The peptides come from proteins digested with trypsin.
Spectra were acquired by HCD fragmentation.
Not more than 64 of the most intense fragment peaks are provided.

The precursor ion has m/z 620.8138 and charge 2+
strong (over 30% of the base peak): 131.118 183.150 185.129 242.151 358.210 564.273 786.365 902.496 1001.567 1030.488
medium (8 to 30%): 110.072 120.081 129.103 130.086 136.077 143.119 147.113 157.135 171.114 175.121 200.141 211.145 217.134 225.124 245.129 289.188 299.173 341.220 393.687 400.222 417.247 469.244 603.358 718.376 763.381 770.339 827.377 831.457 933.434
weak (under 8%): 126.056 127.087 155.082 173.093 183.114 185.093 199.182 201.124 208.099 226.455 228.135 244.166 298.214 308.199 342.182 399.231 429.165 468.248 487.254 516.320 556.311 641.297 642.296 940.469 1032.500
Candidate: LPPFPSDEPGGK - very high
Modifications: none
Theoretical neutral mass: 1239.6136 Da
Precursor mass error: -0.4 ppm
Intensity explained: 37%
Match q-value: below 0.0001
Measured neutral mass: 1239.613 Da
Matched peaks:
| m/z | ion |
|---|---|
| 120.081 | imm F |
| 129.103 | y1-H2O |
| 130.086 | y1-NH3 |
| 147.113 | y1 |
| 183.150 | a2 |
| 211.145 | b2 |
| 308.199 | b3 |
| 342.182 | int(PPF) |
| 358.210 | y4 |
| 393.687 | y8++ |
| 429.165 | int(PSDE) |
| 469.244 | y5-H2O |
| 487.254 | y5 |
| 564.273 | y11++ |
| 641.297 | int(PPFPSD) |
| 786.365 | y8 |
| 933.434 | y9 |
| 1030.488 | y10 |